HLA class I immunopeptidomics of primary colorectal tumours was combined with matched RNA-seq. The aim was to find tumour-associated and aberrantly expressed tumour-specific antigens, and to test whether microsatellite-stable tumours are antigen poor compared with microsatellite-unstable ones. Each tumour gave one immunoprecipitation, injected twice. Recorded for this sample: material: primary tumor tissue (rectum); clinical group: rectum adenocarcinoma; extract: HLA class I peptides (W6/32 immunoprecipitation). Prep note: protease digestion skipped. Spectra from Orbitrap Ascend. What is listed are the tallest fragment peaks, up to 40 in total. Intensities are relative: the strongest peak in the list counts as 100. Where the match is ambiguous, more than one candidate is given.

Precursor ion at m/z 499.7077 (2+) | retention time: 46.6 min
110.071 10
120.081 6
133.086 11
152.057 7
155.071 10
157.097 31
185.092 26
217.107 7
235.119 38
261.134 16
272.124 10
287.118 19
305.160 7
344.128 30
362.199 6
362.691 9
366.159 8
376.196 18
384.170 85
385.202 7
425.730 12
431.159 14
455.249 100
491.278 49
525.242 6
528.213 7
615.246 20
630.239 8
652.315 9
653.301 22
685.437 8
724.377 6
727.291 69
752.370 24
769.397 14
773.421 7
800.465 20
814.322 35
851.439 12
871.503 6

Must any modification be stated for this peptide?
Modifications to report: none.

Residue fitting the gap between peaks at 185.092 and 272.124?
A difference of 87.032 is observed; it matches serine (S), residue mass 87.032.

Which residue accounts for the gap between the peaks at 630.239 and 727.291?
The separation is 97.052, consistent with proline (P) at residue mass 97.053.

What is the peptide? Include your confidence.
SPSPMDPHM
Confidence in the match: confident

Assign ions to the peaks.
| m/z | ion |
|---|---|
| 287.12 | y2 +HM |
| 384.17 | y3 +P |
| 630.24 | y5 +MD |
| 727.29 | y6 +P |
| 814.32 | y7 +S |
| 185.09 | b2 +SP |
| 272.12 | b3 +S |
| 615.25 | b6 +PMD |
| 366.16 | y3-H2O |
| 157.10 | a2 |
| 344.13 | int PMD |
| 431.16 | int SPMD |
| 528.21 | int PSPMD |
| 110.07 | imm. H |
Likely co-fragmented peptide: QADARQVVL/2 at m/z 500.28, with y6 685.44, b7 769.40, y7 800.47, y8 871.50